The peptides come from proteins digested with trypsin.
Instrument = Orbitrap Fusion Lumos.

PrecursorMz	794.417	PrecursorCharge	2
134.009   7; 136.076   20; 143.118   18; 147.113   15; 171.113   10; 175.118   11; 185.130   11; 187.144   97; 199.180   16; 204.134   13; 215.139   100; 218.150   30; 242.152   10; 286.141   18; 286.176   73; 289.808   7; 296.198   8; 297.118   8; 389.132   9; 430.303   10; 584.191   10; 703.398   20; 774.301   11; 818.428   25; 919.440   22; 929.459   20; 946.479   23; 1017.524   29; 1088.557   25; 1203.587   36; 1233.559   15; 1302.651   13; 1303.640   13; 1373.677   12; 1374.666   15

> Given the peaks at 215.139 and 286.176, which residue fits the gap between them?
With a residue mass of 71.037, alanine (A) matches the gap of 71.037.

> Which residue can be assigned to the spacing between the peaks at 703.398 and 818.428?
The residue mass of aspartate (D) is 115.027, which matches the gap of 115.030.

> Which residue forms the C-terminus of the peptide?
K, that is, lysine.

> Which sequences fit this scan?
TLAVN[+0.9840]AAQDSADLVAK
Confidence: secure, 99%
Runners-up: none

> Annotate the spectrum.
ion	m/z
int(AV-CO)	143.12
y1	147.11
int(AV)	171.11
int(LA)	185.13
a2	187.14
b2	215.14
y2	218.15
int(AVN[+0.9840])	286.14
b3	286.18
int(DSAD)	389.13
y4	430.30
y7	703.40
y8	818.43
y9-NH3	929.46
y9	946.48
y10	1017.52
y11	1088.56
y12	1203.59
y13	1302.65
y14	1373.68

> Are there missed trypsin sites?
It has none.

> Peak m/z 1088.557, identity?
m/z 1088.557 is due to y11, that is, the last 11 residues (AAQDSADLVAK), charge 1+.

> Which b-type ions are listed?
b2 and b3.